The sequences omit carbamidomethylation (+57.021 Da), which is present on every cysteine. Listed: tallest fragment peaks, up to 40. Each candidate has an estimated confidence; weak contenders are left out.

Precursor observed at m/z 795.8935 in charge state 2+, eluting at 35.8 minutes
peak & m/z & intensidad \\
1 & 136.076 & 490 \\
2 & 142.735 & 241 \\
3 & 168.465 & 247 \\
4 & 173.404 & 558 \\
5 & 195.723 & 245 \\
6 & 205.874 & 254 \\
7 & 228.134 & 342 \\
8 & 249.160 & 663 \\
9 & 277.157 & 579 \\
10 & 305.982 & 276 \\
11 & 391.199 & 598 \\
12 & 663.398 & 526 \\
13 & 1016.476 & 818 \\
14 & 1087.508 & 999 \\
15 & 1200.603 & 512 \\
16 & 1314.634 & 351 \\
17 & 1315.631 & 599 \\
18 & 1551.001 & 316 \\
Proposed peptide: YLNLANEYSYNVK
Probability correct: 90%
Lower-ranked matches: -
Elemental formula: C73H107N17O23; Share of listed intensity explained: 62%; Bond coverage: 4 of 12; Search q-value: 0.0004; Protein match: Heme-binding protein A (hbpA, A0A0D8FTQ9)
Fragment matches: 1016.476: y8+; 1087.508: y9+ +A; 1200.603: y10+ +L; 1314.634: y11+ +N; 277.157: b2+ +YL; 391.199: b3+ +N; 249.160: a2+; 228.134: int. LN; 136.076: Y immonium

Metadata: Material from Ferrimicrobium acidiphilum DSM 19497 was analysed. The proteins underwent trypsin digestion. Acquisition: HCD on Orbitrap Fusion.